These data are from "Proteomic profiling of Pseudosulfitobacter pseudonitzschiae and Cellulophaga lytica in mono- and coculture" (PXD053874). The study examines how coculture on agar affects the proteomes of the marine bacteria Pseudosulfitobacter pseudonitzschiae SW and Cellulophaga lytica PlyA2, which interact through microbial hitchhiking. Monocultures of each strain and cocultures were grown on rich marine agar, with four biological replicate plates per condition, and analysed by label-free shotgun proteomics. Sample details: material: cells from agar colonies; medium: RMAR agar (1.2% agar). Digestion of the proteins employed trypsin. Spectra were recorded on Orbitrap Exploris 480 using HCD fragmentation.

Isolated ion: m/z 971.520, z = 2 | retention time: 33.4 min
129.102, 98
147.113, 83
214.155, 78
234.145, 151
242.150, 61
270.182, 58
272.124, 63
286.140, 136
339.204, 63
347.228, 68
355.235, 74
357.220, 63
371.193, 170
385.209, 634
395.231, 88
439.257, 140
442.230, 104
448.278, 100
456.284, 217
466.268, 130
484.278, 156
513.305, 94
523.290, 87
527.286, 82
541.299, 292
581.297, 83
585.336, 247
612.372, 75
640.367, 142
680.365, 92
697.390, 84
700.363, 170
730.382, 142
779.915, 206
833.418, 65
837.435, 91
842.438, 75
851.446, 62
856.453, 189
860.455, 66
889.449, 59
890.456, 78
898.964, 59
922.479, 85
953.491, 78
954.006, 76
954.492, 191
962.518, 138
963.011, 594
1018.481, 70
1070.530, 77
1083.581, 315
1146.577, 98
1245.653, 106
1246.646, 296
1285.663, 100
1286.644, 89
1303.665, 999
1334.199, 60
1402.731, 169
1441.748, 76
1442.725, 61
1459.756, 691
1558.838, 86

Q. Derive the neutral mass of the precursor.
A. Taking the proton mass 1.00728 off the m/z and then multiplying by 2 gives 1941.025 Da.

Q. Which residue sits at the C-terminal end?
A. The residue is lysine (K).

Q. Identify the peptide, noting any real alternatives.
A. QLIENVVKEEEHSFLK (99%)

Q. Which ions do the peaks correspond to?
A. 129.10 is y1-H2O, 147.11 is y1, 214.16 is a2, 242.15 is b2, 355.24 is b3, 442.23 is internal ENVV, 456.28 is a4, 466.27 is b4-H2O, 484.28 is b4, 581.30 is b5-NH3, 680.37 is b6-NH3, 697.39 is b6, 833.42 is b14-NH3++, 842.44 is y14-NH3++, 889.45 is y7, 962.52 is prec-H2O++, 963.01 is prec-NH3++, 1018.48 is y8, 1146.58 is y9, 1245.65 is y10, 1441.75 is y12-NH3

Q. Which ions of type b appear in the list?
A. b2, b3, b4 and b6.

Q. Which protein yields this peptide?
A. Alanine--tRNA ligase (alaS, F0RBR1, Cellulophaga lytica), residues 358 to 373.

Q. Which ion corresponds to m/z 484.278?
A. At m/z 484.278 the ion is b4, which denotes the first 4 residues (QLIE), charge 1+.